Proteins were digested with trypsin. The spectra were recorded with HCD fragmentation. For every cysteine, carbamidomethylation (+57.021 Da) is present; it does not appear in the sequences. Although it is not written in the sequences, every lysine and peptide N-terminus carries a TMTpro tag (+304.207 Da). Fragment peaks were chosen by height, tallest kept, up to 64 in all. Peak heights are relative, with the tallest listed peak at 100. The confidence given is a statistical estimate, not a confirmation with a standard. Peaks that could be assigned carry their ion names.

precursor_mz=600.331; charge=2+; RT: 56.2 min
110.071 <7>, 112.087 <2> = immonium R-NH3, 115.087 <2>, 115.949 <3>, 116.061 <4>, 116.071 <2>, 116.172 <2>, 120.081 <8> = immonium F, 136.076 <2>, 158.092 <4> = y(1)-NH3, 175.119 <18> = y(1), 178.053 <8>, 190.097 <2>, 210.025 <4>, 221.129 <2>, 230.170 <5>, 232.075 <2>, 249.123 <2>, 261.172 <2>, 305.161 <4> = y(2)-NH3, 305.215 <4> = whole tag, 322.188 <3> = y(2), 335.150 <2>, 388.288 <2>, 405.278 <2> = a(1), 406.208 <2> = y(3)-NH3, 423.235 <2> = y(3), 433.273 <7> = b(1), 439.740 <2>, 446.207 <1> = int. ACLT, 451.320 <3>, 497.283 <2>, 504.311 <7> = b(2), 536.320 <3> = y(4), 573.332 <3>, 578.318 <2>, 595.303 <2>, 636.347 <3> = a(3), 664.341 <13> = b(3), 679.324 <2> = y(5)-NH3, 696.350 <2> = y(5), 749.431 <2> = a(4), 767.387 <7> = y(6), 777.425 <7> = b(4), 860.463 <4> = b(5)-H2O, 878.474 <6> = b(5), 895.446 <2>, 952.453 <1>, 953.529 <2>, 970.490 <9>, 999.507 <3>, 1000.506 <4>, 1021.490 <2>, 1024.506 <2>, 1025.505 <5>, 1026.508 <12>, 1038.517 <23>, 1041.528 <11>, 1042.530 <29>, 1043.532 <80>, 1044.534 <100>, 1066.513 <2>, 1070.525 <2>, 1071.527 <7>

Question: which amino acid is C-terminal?
R, arginine.

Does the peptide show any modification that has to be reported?
Nope.

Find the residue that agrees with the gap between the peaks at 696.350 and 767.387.
The gap amounts to 71.037; the matching residue is alanine (A) at residue mass 71.037.

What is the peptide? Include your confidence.
* QACLTFR | near certain

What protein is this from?
2-aminoethanethiol dioxygenase (Ado, Q6PDY2, Mus musculus), residues 16 to 22.